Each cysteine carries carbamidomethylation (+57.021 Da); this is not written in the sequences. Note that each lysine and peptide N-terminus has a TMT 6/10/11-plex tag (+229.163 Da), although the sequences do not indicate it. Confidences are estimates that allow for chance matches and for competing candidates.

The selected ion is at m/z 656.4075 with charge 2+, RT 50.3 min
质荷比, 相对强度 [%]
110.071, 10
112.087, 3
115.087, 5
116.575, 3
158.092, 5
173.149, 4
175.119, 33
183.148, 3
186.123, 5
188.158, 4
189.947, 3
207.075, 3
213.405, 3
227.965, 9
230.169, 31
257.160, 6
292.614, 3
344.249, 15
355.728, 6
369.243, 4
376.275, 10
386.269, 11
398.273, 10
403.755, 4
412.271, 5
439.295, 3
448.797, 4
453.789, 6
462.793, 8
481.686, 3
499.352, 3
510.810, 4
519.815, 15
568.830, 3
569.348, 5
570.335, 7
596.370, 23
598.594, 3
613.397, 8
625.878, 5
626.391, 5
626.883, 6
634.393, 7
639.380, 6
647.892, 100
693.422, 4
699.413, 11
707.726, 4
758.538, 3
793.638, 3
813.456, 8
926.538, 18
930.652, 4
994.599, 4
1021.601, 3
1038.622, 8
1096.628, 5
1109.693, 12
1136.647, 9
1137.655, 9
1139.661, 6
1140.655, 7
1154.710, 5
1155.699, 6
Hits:
- RLNPLTNVR - confident
Formula: C54[13C]4H103N18[15N]O15 | Intensity explained: 60% | Cleavages seen: 8 of 8 | Neutral mass: 1310.800 Da
Fragment assignments: [(112.087, "immonium R-NH3"), (158.092, "y1-NH3"), (175.119, "y1"), (230.169, "intact tag"), (257.160, "y2-NH3"), (355.728, "b4++"), (386.269, "b1"), (403.755, "b5-NH3++"), (412.271, "b5++"), (453.789, "b6-H2O++"), (462.793, "b6++"), (499.352, "b2"), (510.810, "b7-H2O++"), (519.815, "b7++"), (569.348, "b8++"), (596.370, "b3-NH3"), (613.397, "b3"), (647.892, "prec-NH3++"), (693.422, "b4-NH3"), (699.413, "y6"), (813.456, "y7"), (926.538, "y8"), (1021.601, "b7-NH3"), (1038.622, "b7")]

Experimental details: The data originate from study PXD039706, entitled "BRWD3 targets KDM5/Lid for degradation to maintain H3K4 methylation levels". Sample species: Drosophila melanogaster. Cleaved with trypsin. Precursors were fragmented using HCD; instrument: Orbitrap Fusion.